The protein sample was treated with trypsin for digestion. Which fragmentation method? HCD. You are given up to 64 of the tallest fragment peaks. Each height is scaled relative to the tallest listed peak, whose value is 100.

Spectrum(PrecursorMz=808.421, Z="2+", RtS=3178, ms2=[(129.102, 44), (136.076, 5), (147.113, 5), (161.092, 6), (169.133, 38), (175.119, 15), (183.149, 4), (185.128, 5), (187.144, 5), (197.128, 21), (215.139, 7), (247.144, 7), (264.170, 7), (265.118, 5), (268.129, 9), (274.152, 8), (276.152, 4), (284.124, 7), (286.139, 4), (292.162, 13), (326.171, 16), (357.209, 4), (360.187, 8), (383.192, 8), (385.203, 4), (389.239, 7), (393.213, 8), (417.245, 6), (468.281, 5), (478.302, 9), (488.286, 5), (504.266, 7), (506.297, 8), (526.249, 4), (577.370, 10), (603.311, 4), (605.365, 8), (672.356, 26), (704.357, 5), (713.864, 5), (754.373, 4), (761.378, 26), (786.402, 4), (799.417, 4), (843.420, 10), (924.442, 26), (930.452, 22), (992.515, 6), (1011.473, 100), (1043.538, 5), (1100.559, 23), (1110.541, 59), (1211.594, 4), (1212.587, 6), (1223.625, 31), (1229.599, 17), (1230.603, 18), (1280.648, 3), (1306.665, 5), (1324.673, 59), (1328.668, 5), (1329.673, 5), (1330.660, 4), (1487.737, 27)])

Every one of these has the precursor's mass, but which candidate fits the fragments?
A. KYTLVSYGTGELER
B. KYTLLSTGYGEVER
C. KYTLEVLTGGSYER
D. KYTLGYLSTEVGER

A

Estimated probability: 0.99
Fragment assignments: 136.076 Imm-Y; 175.119 y1; 187.144 int. TL-CO; 197.128 int. TL-H2O; 215.139 int. TL; 264.170 a2; 265.118 int. YT; 274.152 b2-H2O; 292.162 b2; 393.213 b3; 417.245 y3; 478.302 a4; 488.286 b4-H2O; 506.297 b4; 577.370 a5; 603.311 y5; 605.365 b5; 704.357 y6; 761.378 y7; 799.417 precursor-H2O++; 924.442 y8; 1011.473 y9; 1110.541 y10; 1223.625 y11; 1306.665 y12-H2O; 1324.673 y12; 1487.737 y13